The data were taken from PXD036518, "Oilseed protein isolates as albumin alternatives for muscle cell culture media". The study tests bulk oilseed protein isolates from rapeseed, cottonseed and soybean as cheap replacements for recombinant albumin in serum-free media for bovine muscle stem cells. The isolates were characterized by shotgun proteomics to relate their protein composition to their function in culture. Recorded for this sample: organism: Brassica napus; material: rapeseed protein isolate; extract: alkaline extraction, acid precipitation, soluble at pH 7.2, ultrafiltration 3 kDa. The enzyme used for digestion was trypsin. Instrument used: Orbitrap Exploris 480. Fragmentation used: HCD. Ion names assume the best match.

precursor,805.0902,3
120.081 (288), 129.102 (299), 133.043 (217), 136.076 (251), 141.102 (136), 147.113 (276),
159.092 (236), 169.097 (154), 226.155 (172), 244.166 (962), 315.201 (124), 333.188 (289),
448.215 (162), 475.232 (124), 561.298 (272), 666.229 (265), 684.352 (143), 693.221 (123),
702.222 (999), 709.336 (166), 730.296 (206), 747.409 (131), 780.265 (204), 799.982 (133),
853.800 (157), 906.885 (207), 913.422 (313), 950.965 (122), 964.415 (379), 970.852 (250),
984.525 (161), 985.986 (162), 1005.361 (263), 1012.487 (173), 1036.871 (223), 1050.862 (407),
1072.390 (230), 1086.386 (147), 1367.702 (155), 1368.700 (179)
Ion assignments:
imm F: 120.081
imm Y: 136.076
b3-H2O++: 141.102
imm W: 159.092
y3+: 333.188
y4+: 448.215
y5+: 561.298
y13++: 684.352
b7+: 747.409
y8+: 984.525
y13+: 1367.702
y13+ iso1: 1368.700
Possible sequences: {"LKGGDIYWIPAGSAFYLLN(deam)TGR": "90%"}
Mods: deamidation on N19; Chemical formula: C114H169N27O31; Calculated monoisotopic mass: 2412.2478 Da; Error: +0.4 ppm; Bond coverage: 6 of 21; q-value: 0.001; Measured neutral mass: 2412.249 Da